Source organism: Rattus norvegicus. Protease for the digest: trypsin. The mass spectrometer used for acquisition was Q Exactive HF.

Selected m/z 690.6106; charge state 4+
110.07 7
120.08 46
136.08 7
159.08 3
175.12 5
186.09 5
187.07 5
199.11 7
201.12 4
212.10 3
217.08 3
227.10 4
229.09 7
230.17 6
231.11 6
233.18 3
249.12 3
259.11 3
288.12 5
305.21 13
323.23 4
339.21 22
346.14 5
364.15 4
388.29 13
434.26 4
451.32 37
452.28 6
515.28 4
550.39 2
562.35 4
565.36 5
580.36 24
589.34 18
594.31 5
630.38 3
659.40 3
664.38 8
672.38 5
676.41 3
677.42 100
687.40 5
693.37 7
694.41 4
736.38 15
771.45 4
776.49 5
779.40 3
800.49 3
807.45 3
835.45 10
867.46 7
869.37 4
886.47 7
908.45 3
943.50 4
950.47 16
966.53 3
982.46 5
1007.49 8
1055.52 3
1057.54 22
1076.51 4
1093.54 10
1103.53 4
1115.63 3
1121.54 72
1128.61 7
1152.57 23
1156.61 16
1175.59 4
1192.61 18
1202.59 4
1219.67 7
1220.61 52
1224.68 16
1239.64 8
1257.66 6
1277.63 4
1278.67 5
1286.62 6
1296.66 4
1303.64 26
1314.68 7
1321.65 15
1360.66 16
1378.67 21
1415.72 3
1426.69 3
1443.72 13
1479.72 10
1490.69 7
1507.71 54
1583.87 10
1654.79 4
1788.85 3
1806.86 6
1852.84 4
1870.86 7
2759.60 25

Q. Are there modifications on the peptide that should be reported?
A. Yes. To report: a TMTpro tag on the N-terminus, oxidation on M3 and a TMTpro tag on K19.

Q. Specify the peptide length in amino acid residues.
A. Its length is 19 residues.

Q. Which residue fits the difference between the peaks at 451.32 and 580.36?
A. The gap equals 129.04 and corresponds to glutamate (E), which has a residue mass of 129.04.

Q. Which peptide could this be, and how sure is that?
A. (tmtpro)-FHM(ox)VDGNVTGEFTDLVPEK(tmtpro)
Certainty: secure

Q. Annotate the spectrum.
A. imm H = 110.07 | imm F = 120.08 | internal-TG = 159.08 | internal-GE = 187.07 | internal-PE-28 = 199.11 | internal-VT = 201.12 | internal-TD = 217.08 | internal-PE = 227.10 | internal-FT-18 = 231.11 | internal-FT = 249.12 | internal-TGE = 288.12 | cleaved tag = 305.21 | y3(2+) = 339.21 | internal-FTD-18 = 346.14 | internal-FTD = 364.15 | y1 = 451.32 | b1 = 452.28 | y2-18 = 562.35 | y2 = 580.36 | b2 = 589.34 | y3-18 = 659.40 | b3-64 = 672.38 | y3 = 677.42 | b3 = 736.38 | b4-64 = 771.45 | y4 = 776.49 | a4 = 807.45 | b4 = 835.45 | b5-64 = 886.47 | b6-64 = 943.50 | b5 = 950.47 | b6 = 1007.49 | b7-64 = 1057.54 | a7 = 1093.54 | b7-18 = 1103.53 | b7 = 1121.54 | b8-64 = 1156.61 | a8 = 1192.61 | b8-18 = 1202.59 | b8 = 1220.61 | b9-64 = 1257.66 | b9-18 = 1303.64 | b10-64 = 1314.68 | b9 = 1321.65 | b10-18 = 1360.66 | b10 = 1378.67 | b11-64 = 1443.72 | a11 = 1479.72 | b11-17 = 1490.69 | b11 = 1507.71 | b12 = 1654.79 | b14-64 = 1806.86 | b14-18 = 1852.84 | b14 = 1870.86

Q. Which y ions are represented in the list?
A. y1, y2, y3 and y4.

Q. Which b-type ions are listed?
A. b1, b2, b3, b4, b5, b6, b7, b8, b9, b10, b11, b12 and b14.

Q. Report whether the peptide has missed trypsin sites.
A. No.